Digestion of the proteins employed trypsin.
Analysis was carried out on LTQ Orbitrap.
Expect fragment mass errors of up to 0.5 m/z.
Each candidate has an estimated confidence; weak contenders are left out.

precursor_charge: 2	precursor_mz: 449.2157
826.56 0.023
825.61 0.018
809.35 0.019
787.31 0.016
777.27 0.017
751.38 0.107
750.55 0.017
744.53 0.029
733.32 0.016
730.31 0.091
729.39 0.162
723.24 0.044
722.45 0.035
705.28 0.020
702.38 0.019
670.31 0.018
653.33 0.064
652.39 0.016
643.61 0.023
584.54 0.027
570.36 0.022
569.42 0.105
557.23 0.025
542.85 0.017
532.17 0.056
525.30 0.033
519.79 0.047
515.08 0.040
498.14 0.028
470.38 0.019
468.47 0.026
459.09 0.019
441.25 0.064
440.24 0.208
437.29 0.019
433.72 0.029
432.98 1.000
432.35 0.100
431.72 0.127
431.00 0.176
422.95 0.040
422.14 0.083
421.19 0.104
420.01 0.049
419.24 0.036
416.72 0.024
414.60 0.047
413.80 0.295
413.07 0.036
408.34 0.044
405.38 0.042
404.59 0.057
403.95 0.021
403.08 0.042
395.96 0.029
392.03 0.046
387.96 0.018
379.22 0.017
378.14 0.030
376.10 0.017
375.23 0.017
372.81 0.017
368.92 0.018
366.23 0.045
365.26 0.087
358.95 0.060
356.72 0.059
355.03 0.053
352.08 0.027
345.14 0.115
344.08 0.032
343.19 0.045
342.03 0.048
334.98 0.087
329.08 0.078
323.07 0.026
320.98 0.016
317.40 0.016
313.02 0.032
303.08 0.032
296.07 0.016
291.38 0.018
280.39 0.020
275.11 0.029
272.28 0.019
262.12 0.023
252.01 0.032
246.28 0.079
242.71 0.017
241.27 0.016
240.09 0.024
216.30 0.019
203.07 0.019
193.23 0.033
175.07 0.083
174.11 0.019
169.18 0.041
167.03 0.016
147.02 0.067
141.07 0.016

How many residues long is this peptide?
Peptide length = 8 residues.

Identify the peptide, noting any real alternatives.
APC[+57.0215]EGHVK
Confidence: 99%

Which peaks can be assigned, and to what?
147.02 = y1, 169.18 = b2, 246.28 = y2, 329.08 = b3, 365.26 = y3-H2O or y6(2+), 413.80 = y7(2+), 569.42 = y5, 570.36 = y5 13C, 729.39 = y6, 730.31 = y6 13C, 751.38 = b7, 826.56 = y7

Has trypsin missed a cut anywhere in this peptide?
Zero.

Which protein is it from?
Probable helicase senataxin (Setx, A2AKX3), residues 902 to 909.